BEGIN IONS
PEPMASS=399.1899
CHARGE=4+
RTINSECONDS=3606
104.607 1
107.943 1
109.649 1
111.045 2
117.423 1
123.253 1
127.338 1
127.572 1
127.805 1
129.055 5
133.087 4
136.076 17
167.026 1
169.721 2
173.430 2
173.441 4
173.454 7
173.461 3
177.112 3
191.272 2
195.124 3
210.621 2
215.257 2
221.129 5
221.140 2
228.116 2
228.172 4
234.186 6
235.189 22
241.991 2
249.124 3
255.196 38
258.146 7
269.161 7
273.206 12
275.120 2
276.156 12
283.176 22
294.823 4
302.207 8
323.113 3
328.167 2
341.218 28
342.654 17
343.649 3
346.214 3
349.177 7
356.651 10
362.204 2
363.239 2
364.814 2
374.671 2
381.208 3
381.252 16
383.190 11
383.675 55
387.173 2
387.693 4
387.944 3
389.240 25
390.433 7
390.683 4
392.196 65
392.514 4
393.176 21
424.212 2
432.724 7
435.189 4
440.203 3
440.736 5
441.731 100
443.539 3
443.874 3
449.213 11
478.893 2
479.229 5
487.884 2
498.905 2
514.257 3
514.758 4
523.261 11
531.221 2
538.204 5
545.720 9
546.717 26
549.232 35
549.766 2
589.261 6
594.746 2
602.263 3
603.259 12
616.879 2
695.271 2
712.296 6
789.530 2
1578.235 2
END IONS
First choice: TFGENYVQELLEK, carrying an aluminium ion in place of three protons (+23.958 Da) at an undetermined site 90%
Source protein: Pyridoxal phosphate homeostasis protein (PLPBP, O94903) | Protein positions: 64-76 | Species: Homo sapiens
Matched peaks: 441.73 -> y7 2+, 392.20 -> y6 2+, 549.23 -> b5, 389.24 -> y3, 136.08 -> immonium Y, 276.16 -> y2, 383.19 -> y6-H2O 2+, 523.26 -> y8 2+, 432.72 -> y7-H2O 2+, 258.15 -> y2-H2O, 712.30 -> b6, 221.13 -> a2, 435.19 -> b4, 514.26 -> y8-H2O 2+, 249.12 -> b2, 195.12 -> y3 2+, 531.22 -> b5-H2O, 695.27 -> b6-NH3, 328.17 -> y5 2+

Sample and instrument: Sample organism: Homo sapiens. Proteolysis was carried out with trypsin. The fragmentation method was CID, and the measurements were made on Orbitrap Fusion ETD.